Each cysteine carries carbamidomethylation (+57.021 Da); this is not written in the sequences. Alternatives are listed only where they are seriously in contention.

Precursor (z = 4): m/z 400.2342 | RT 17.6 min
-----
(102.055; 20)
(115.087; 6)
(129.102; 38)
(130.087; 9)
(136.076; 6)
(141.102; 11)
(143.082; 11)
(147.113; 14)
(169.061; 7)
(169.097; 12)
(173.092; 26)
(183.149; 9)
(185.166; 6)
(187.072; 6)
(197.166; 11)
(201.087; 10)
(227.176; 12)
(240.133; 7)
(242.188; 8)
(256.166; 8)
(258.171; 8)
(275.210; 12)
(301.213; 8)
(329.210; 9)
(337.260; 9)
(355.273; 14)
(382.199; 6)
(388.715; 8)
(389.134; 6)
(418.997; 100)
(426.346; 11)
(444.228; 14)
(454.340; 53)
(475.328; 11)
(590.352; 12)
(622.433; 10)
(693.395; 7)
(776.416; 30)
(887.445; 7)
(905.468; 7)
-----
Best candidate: KLLVPAAEGEDSLKK (secure)
Mods: none
Chemical formula: C71H124N18O23
Calculated mass: 1596.9087 Da
Precursor error: -0.6 ppm
Backbone bonds with an ion: 10 of 14
Source protein: KH domain-containing RNA-binding protein QKI (QKI, Q96PU8)
Precursor neutral mass: 1596.908 Da
Explained peaks: 102.055 is immonium E, 129.102 is y1-H2O, 130.087 is y1-NH3, 147.113 is y1, 240.133 is int. PAA, 242.188 is b2, 275.210 is y2, 337.260 is b3-H2O, 355.273 is b3, 382.199 is y11+++, 388.715 is y7++, 389.134 is int. GEDS, 426.346 is a4, 444.228 is y8-H2O++, 454.340 is b4, 475.328 is y4, 590.352 is y5, 622.433 is b6, 776.416 is y7, 887.445 is y8-H2O, 905.468 is y8

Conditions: This one is from Homo sapiens. Experimental condition: strain: HepG2; material: cell lysate; extract: biotinylated RNA probe streptavidin pull-down; fraction: gel band 07. Cleaved with trypsin. The peptides were measured on Orbitrap Fusion Lumos.